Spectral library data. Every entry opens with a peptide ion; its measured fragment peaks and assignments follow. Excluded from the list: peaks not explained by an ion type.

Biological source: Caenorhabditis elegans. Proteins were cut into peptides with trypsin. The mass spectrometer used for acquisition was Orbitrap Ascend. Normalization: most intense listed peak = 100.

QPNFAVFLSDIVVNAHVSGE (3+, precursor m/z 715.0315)
```
110.071(8) = H immonium
120.081(27) = F immonium
148.060(10) = y1
201.123(17) = internal LS
205.082(12) = y2
261.160(8) = internal FL
316.150(13) = internal LSD
323.145(9) = internal NAH
422.214(26) = internal VNAH
463.218(11) = internal FLSD
470.203(15) = b4-NH3
528.240(22) = y5
541.240(35) = b5-NH3
599.277(12) = y6
639.325(16) = b6-H2O
640.309(34) = b6-NH3
657.335(43) = b6
713.321(55) = y7
786.393(11) = b7-H2O
787.380(19) = b7-NH3
794.376(8) = y8-H2O
804.404(51) = b7
812.390(100) = y8
893.445(8) = y9-H2O
900.458(13) = b8-NH3
911.458(93) = y9
917.487(18) = b8
1024.542(9) = y10
1101.535(35) = b10-H2O
1119.547(82) = b10
1139.571(11) = y11
1214.609(9) = b11-H2O
1226.603(11) = y12
1232.635(17) = b11
```
Posterior probability: 99%

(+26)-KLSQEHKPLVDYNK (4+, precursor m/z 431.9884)
```
102.055(10) = E immonium
110.071(26) = H immonium
127.123(8) = a1
129.102(56) = y1-H2O
130.086(17) = y1-NH3
136.076(31) = Y immonium
147.113(26) = y1
155.118(11) = b1
183.149(11) = internal PL-CO
211.144(7) = internal PL
244.129(12) = y2-NH3
251.103(25) = internal DY-CO
261.156(33) = y2
279.098(8) = internal DY
355.234(8) = b3
366.688(9) = b6-NH3^2
424.219(38) = y3
427.732(60) = prec-NH3^4
427.983(69) = prec-NH3^4 isotope
439.246(9) = b7^2
466.265(13) = b4-NH3
479.263(9) = b8-NH3^2
487.775(7) = b8^2
522.220(7) = y4-NH3
535.804(28) = b9-NH3^2
539.246(100) = y4
544.318(20) = b9^2
595.311(16) = b5-NH3
638.313(26) = y5
732.361(10) = b6-NH3
848.452(15) = y7
```
Posterior probability: 90%

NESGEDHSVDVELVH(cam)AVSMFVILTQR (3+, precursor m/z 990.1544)
```
110.071(20) = H immonium
120.081(14) = F immonium
175.119(24) = y1
216.098(15) = a2
244.093(18) = b2
404.225(19) = y3
517.310(20) = y4
630.393(20) = y5
706.303(11) = b13^2
729.459(15) = y6
729.898(63) = y12^2
769.273(20) = b7
852.878(67) = b15^2
876.533(26) = y7
880.110(12) = y23^3
888.394(60) = b16^2
909.126(38) = y24^3
909.459(76) = y24^3 isotope
937.927(41) = b17^2
950.030(25) = y16^2
972.935(10) = b18-NH3^2
981.454(16) = b18^2
984.143(37) = prec-H2O^3
984.481(99) = prec-NH3^3
1007.558(38) = y8
1057.075(16) = y18^2
1070.400(23) = b10
1094.600(95) = y9
1100.598(25) = y19^2
1120.496(16) = b20^2
1169.122(29) = y20^2
1193.673(85) = y10
1226.628(30) = y21^2
1264.710(100) = y11
1283.121(11) = b23^2
1298.513(14) = b12
1319.674(17) = y23^2
1363.180(20) = y24^2
1411.592(17) = b13
1458.790(39) = y12
1510.658(36) = b14
```
Posterior probability: 90%